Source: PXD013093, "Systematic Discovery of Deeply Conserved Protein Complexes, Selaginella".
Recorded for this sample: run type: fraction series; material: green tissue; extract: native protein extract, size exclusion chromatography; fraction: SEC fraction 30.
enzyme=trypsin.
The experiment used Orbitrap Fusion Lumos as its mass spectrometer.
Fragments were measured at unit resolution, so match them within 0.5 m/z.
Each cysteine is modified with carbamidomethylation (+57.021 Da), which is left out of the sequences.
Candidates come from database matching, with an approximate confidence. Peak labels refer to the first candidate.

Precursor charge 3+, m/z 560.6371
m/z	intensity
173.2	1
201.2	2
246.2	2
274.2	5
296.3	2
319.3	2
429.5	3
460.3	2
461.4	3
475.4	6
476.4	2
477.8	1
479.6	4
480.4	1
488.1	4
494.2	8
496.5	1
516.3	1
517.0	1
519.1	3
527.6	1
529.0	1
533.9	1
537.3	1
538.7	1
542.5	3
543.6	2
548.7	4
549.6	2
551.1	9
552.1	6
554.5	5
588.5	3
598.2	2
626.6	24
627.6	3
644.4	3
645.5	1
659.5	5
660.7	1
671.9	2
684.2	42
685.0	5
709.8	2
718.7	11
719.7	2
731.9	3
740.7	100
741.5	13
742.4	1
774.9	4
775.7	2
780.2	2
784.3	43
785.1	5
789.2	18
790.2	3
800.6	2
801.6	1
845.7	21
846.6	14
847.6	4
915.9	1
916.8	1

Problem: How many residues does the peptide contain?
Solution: The peptide is 17 residues long.

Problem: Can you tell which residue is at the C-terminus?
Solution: Lysine [K].

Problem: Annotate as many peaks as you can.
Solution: 740.7 y15^2; 784.3 y16^2; 684.2 y14^2; 626.6 y13^2; 718.7 b15^2; 494.2 y15^3; 475.4 y9^2; 644.4 b7; 201.2 b2; 645.5 b7 iso1

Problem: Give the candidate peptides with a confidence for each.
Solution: LSLDGSASAAHDVVLPK (near certain, 99%)

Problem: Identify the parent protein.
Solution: DUF5077 domain-containing protein (SELMODRAFT_441509, D8RK59), residues 69 to 85 (not unique: other genes encoding it, 1).

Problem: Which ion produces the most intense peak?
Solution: m/z 740.7 is assigned as y15^2, that is, the last 15 residues (LDGSASAAHDVVLPK), charge 2+.